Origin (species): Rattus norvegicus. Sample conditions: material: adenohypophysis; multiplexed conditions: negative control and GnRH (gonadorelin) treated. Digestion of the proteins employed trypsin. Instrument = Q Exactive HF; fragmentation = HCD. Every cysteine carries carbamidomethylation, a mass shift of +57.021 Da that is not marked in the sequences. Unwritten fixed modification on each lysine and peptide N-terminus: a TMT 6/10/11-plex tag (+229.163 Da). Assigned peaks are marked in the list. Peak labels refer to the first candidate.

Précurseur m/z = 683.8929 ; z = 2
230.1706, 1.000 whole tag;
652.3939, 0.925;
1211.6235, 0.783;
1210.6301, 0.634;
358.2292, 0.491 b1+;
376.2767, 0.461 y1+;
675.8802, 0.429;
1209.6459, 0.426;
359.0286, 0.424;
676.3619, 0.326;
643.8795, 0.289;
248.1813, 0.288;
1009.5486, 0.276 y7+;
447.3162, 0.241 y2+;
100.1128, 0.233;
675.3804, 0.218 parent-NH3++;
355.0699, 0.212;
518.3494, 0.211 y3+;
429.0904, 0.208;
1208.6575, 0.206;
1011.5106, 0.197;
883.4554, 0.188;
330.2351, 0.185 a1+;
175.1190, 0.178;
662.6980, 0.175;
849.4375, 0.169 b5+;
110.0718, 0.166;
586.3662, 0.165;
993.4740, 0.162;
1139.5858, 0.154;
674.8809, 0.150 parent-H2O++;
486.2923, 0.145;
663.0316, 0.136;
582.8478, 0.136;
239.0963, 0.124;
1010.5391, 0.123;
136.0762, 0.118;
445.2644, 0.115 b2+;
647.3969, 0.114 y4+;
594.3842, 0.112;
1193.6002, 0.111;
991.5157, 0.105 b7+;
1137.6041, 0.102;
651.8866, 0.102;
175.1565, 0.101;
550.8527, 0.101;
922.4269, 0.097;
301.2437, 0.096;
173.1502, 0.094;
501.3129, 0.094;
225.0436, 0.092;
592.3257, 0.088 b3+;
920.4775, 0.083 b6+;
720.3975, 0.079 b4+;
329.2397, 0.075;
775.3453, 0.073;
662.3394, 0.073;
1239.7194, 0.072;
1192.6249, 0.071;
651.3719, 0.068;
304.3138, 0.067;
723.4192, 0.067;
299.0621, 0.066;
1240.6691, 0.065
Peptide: QSFQEAAK, 0.99
Mods: only the fixed ones | Monoisotopic mass: 1365.7658 Da | Mass error: +4.0 ppm | Matched intensity: 30% | Cleavages seen: 7 of 7 | Measured neutral mass: 1365.771 Da | Residues the ladder does not order: none